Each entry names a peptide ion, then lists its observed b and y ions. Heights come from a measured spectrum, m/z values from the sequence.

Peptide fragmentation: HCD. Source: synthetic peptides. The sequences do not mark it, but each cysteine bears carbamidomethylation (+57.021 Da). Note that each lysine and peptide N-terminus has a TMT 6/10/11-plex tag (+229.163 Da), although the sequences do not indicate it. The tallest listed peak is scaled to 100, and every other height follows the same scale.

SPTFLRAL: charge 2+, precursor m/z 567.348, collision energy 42
[132.102,17] = y1
[203.139,15] = y2
[317.202,82] = b1
[359.240,15] = y3
[409.250,2] = y7^2
[414.255,2] = b2
[466.282,37] = b6^2
[472.324,9] = y4
[501.800,5] = b7^2
[515.303,71] = b3
[619.393,10] = y5
[662.371,100] = b4
[720.440,10] = y6
[775.455,24] = b5
[817.493,60] = y7

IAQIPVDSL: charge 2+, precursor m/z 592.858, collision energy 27
[132.102,5] = y1
[219.134,17] = y2
[334.161,7] = y3
[530.282,28] = y5
[542.350,22] = b3
[655.434,100] = b4
[851.555,19] = b6
[966.582,18] = b7

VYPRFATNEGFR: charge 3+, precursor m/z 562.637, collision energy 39
[175.119,93] = y1
[322.187,32] = y2
[329.239,66] = b1
[362.175,11] = y6^2
[373.232,37] = b4^2
[379.209,74] = y3
[446.766,4] = b5^2
[482.284,8] = b6^2
[492.302,100] = b2
[508.251,20] = y4
[532.808,10] = b7^2
[589.830,53] = b8^2
[597.804,22] = y10^2
[622.294,31] = y5
[654.351,45] = b9^2
[679.336,33] = y11^2
[682.862,68] = b10^2
[723.342,46] = y6
[756.396,28] = b11^2
[794.379,38] = y7
[941.448,39] = y8

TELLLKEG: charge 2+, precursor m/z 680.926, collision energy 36
[331.218,22] = b1
[460.260,70] = b2
[562.340,54] = y3
[573.345,85] = b3
[578.889,38] = b6^2
[643.410,34] = b7^2
[675.424,57] = y4
[686.429,100] = b4
[788.508,37] = y5
[799.513,64] = b5
[901.592,34] = y6
[1030.635,26] = y7

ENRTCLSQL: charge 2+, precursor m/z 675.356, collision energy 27
[260.160,9] = y2
[347.193,9] = y3
[359.213,18] = b1
[365.706,4] = b4^2
[445.721,6] = b5^2
[460.277,2] = y4
[473.256,2] = b2
[502.263,12] = b6^2
[545.779,16] = b7^2
[609.809,100] = b8^2
[620.307,2] = y5
[629.357,5] = b3
[721.355,3] = y6
[730.405,2] = b4
[890.435,2] = b5
[991.499,9] = y8
[1003.519,3] = b6
[1090.551,5] = b7

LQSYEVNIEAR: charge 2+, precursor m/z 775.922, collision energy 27
[175.119,57] = y1
[246.156,100] = y2
[343.254,81] = b1
[375.199,8] = y3
[471.313,39] = b2
[488.283,5] = y4
[558.345,17] = b3
[602.326,10] = y5
[701.394,29] = y6
[721.408,18] = b4
[830.437,12] = y7
[850.451,52] = b5
[949.519,31] = b6
[993.500,10] = y8
[1063.562,41] = b7
[1080.532,27] = y9
[1176.646,15] = b8
[1208.591,39] = y10
[1305.689,38] = b9
[1376.726,15] = b10